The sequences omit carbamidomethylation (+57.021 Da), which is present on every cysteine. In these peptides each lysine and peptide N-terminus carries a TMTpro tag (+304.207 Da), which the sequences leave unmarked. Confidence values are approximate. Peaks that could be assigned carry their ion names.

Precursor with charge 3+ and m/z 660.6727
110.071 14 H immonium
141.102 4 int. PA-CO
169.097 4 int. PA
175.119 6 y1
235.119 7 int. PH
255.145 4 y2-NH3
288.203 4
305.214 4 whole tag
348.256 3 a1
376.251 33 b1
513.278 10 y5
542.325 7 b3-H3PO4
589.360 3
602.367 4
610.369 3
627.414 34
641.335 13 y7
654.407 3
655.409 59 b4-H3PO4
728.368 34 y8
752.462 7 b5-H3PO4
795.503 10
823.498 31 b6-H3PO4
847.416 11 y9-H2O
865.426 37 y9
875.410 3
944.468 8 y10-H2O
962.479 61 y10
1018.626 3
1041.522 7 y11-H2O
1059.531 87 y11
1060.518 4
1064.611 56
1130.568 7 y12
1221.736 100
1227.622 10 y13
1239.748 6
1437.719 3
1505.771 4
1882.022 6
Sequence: APS(+79.97)LPAPPHSGAPGSPR
Probability correct: 99%
Mods: phosphorylation on S3; Calculated mass: 1978.9951 Da; Matched intensity: 65%; Bonds covered: 10 of 16; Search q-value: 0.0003; Protein's organism: Rattus norvegicus; Precursor neutral mass: 1978.996 Da; Order taken from the database: P2-L4, G11-A12, P13-P16

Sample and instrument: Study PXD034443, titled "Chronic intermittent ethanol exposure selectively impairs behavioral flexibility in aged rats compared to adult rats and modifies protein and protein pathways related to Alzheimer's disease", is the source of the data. This one is from Rattus norvegicus. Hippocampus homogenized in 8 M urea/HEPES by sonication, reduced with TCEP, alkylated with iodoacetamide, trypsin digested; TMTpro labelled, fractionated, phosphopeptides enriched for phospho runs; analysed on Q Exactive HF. Conditions of this sample: material: hippocampus; time: young adult (8 weeks old at start); extract: phosphopeptide enrichment; tmt mix: ethanol gavage and water gavage rats; fraction: 3. Digestion enzyme: trypsin. MS instrument: Q Exactive HF.